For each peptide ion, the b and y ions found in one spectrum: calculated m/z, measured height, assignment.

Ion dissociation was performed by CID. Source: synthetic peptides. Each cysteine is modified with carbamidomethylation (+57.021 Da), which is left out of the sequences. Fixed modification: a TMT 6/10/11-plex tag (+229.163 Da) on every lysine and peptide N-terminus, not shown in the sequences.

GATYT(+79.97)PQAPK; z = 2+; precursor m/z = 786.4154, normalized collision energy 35
376.276	100.0 <y1>,
459.276	1.0 <b3>,
473.328	12.0 <y2>,
544.366	3.0 <y3>,
557.281	5.0 <y7^2>,
622.340	2.0 <b4>,
769.477	39.0 <y5>,
900.407	1.0 <b6>,
1028.465	1.0 <b7>,
1099.502	4.0 <b8>

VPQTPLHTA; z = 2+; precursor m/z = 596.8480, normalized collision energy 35
320.177	2.0 <y6^2>,
328.162	9.0 <y3>,
329.239	23.0 <b1>,
501.800	100.0 <b7^2>,
538.298	24.0 <y5>,
552.324	53.0 <b8^2>,
554.350	5.0 <b3>,
639.346	2.0 <y6>,
655.398	27.0 <b4>,
864.457	17.0 <y8>,
865.534	62.0 <b6>,
1002.593	2.0 <b7>

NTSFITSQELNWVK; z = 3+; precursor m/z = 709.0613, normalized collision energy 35
376.276	100.0 <y1>,
475.344	84.1 <y2>,
532.293	4.5 <b3>,
573.329	4.5 <y7^2>,
616.845	4.5 <y8^2>,
661.423	29.6 <y3>,
667.369	9.1 <y9^2>,
679.361	15.9 <b4>,
723.911	4.5 <y10^2>,
775.466	27.3 <y4>,
792.445	22.7 <b5>,
797.446	2.3 <y11^2>,
888.550	9.1 <y5>,
893.493	11.4 <b6>,
980.525	6.8 <b7>,
1017.593	4.5 <y6>,
1108.584	2.3 <b8>,
1237.626	2.3 <b9>,
1350.710	2.3 <b10>